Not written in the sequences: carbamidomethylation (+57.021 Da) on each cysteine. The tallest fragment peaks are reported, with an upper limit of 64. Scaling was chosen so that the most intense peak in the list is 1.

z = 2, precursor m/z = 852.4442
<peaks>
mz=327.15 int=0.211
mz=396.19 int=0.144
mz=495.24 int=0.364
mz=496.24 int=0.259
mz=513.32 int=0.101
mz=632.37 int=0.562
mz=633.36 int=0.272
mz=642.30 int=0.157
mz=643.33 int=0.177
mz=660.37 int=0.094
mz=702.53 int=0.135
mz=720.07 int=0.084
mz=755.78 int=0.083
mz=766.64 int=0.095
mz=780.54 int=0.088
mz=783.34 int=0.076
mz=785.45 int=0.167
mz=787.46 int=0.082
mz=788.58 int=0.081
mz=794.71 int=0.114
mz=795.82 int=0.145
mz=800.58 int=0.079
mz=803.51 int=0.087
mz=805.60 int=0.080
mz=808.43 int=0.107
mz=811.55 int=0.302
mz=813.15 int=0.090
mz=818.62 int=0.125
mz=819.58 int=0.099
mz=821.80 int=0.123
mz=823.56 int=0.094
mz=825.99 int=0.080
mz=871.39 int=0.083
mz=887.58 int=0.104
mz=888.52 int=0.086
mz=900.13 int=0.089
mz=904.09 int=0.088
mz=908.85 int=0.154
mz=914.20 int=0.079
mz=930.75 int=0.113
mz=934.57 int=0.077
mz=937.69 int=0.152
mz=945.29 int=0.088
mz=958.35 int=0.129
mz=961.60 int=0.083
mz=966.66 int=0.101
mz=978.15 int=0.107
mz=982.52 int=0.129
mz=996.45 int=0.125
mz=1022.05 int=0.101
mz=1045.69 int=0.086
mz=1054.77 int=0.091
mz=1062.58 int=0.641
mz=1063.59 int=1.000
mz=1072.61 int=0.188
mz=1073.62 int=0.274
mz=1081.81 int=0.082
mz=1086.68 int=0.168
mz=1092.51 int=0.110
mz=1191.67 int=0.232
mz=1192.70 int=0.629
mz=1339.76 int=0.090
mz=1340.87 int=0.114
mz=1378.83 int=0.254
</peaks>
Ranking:
* [Formyl]-AAGVSVEPFWPGLFAK | outside chance
What each peak is: 632.37 = y6, 1062.58 = y9, 1191.67 = y10, 327.15 = b4, 513.32 = b6, 642.30 = b7, 1072.61 = b10, 1339.76 = b13, 800.58 = y7-H2O, 396.19 = b5-H2O, 495.24 = b6-H2O, 633.36 = y6 13C

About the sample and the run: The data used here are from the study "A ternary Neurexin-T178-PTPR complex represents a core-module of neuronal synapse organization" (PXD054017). Organisms in this study: Mus musculus and Rattus norvegicus. Recorded for this sample: material: brain membrane fraction; treatment: affinity purification with anti-GBRG2; method: Orbitrap Elite, CID top10. Enzymatic digestion was performed using trypsin. Fragment tolerance: 0.5 m/z.